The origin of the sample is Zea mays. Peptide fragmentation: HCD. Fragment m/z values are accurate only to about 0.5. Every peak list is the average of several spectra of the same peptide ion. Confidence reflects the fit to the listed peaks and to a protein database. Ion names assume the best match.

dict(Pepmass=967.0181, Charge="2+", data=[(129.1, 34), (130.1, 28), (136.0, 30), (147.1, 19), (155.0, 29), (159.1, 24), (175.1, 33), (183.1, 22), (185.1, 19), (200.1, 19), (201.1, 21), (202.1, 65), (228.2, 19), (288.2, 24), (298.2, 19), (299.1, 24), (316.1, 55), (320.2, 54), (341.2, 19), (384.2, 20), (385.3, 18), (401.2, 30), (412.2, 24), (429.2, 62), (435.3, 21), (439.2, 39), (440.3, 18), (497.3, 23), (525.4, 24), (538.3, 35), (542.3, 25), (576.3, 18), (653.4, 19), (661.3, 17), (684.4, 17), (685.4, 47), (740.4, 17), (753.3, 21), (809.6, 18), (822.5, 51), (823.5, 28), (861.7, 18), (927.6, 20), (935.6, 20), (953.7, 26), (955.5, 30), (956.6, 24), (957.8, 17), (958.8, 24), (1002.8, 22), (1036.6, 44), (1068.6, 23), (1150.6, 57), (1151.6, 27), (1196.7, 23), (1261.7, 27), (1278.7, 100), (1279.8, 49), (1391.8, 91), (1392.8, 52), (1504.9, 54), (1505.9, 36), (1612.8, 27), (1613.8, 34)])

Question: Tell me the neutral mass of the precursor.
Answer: From (m/z − 1.00728) × 2 we get 1932.022 Da.

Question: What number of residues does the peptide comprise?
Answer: The peptide has 16 residues.

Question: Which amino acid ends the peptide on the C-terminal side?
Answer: R, that is, arginine.

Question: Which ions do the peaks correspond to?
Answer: 136.0 (imm Y) | 175.1 (y(1)) | 185.1 (b(2)-NH3) | 202.1 (b(2)) | 288.2 (a(3)) | 298.2 (b(3)-H2O) | 299.1 (b(3)-NH3) | 316.1 (b(3)) | 320.2 (y(2)-H2O) | 401.2 (a(4)) | 412.2 (b(4)-NH3) | 429.2 (b(4)) | 439.2 (y(3)) | 525.4 (b(5)-NH3) | 538.3 (y(4)) | 542.3 (b(5)) | 685.4 (y(5)) | 753.3 (y(12)++) | 809.6 (y(13)++) | 822.5 (y(6)) | 823.5 (y(6) 13C) | 935.6 (y(7)) | 957.8 (precursor-H2O++) | 1036.6 (y(8)) | 1150.6 (y(9)) | 1151.6 (y(9) 13C) | 1261.7 (y(10)-NH3) | 1278.7 (y(10)) | 1279.8 (y(10) 13C) | 1391.8 (y(11)) | 1392.8 (y(11) 13C) | 1504.9 (y(12)) | 1505.9 (y(12) 13C)

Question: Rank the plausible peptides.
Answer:
#1 NSNILLQNTIHFVTYR, probability 99%

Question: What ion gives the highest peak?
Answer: The peak at m/z 1278.7 is the ion y(10), which here means the last 10 residues (QNTIHFVTYR), charge 1+.

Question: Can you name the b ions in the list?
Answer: b2, b3, b4 and b5.

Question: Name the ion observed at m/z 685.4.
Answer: m/z 685.4 = y(5); the last 5 residues (FVTYR), charge 1+.

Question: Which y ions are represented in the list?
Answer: y1, y3, y4, y5, y6, y7, y8, y9, y10, y11, y12 and y13.